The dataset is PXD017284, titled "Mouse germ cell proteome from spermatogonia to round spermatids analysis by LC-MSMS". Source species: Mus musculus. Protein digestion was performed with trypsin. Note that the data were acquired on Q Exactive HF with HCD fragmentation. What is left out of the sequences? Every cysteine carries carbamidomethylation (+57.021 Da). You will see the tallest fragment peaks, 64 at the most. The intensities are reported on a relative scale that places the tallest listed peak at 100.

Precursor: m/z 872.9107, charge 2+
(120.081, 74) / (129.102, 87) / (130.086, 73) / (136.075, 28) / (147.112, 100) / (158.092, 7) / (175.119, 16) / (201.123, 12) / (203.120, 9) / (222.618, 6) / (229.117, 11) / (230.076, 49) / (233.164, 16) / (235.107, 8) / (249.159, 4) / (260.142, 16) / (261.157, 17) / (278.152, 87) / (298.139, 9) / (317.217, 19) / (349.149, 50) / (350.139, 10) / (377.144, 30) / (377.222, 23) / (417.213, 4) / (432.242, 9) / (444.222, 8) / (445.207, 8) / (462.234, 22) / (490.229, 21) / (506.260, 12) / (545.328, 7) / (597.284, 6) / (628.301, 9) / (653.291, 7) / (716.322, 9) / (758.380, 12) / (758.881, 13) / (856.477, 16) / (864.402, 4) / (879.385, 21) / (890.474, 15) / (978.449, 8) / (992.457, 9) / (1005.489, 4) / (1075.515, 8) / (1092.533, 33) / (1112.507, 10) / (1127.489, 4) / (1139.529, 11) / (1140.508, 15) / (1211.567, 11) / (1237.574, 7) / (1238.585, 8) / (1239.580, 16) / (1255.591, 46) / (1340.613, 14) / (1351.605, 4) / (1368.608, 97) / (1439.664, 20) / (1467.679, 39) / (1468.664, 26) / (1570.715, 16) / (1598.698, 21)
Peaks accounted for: 147.11 (y1), 1368.61 (b12), 278.15 (y2), 129.10 (y1-H2O), 120.08 (immonium F), 130.09 (y1-NH3), 349.15 (a4), 230.08 (b3), 1255.59 (y10), 1467.68 (b13), 1092.53 (y9), 377.14 (b4), 136.08 (immonium Y), 377.22 (y3), 462.23 (a5), 1598.70 (b14), 490.23 (b5), 261.16 (FL internal), 260.14 (y2-H2O), 1570.72 (a14), 1239.58 (b11), 233.16 (FL-CO internal), 1140.51 (b10), 890.47 (y7), 1340.61 (a12), 758.88 (y12 2+ isotope), 506.26 (y4), 201.12 (EV-CO internal), 758.38 (y12 2+), 1211.57 (a11), 229.12 (EV internal), 628.30 (y10 2+), 1238.59 (y10-NH3), 1075.52 (y9-NH3), 653.29 (b6), 1237.57 (y10-H2O), 1005.49 (y8), 864.40 (prec-NH3 2+)
Proposed sequence: GGDFLYSDREVEVMK (0.99)
Elemental formula: C76H117N19O26S
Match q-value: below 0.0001
Protein: Copper homeostasis protein cutC homolog (Cutc, Q9D8X1)
Species: Mus musculus
Neutral mass: 1743.807 Da
Residues whose order the peaks leave open: G1-D3, R9-E10